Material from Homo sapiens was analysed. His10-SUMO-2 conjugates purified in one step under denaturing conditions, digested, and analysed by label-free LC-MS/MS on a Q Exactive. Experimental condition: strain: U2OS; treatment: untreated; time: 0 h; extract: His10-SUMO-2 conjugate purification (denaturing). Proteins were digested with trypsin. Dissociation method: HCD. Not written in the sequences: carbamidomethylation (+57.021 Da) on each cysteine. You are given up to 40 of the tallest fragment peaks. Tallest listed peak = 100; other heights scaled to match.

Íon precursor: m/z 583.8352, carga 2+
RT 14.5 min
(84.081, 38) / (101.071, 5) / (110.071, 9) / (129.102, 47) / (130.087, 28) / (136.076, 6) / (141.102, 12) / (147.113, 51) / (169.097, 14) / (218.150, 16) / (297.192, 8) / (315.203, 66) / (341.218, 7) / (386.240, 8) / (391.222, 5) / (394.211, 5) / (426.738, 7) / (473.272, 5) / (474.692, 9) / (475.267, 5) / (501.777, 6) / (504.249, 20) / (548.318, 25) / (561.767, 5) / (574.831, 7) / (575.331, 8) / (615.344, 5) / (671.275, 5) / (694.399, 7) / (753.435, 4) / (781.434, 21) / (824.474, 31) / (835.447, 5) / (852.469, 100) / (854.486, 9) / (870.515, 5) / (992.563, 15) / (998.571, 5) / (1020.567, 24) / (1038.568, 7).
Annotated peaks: [(84.081, "imm. K-NH3"), (101.071, "imm. Q"), (129.102, "y1-H2O"), (130.087, "y1-NH3"), (141.102, "a2"), (147.113, "y1"), (169.097, "b2"), (218.150, "y2"), (297.192, "y3-H2O"), (315.203, "y3"), (386.240, "y4"), (391.222, "b8^2"), (426.738, "b9^2"), (473.272, "y5"), (475.267, "b10^2"), (501.777, "b11-H2O^2"), (548.318, "y11^2"), (574.831, "precursor-H2O^2"), (575.331, "precursor-H2O^2 13C"), (615.344, "y7"), (694.399, "b7"), (753.435, "y8-H2O"), (781.434, "b8"), (824.474, "a9"), (835.447, "b9-NH3"), (852.469, "b9"), (870.515, "y9"), (992.563, "a11"), (998.571, "y10"), (1020.567, "b11")]
Call: APQVRAASAPAK [0.99]
PTMs: none
Monoisotopic mass: 1165.6568 Da
Matched intensity: 88%
Protein match: Treacle protein (TCOF1, Q13428)
Neutral mass: 1165.656 Da
Order not shown by the fragments: V4-R5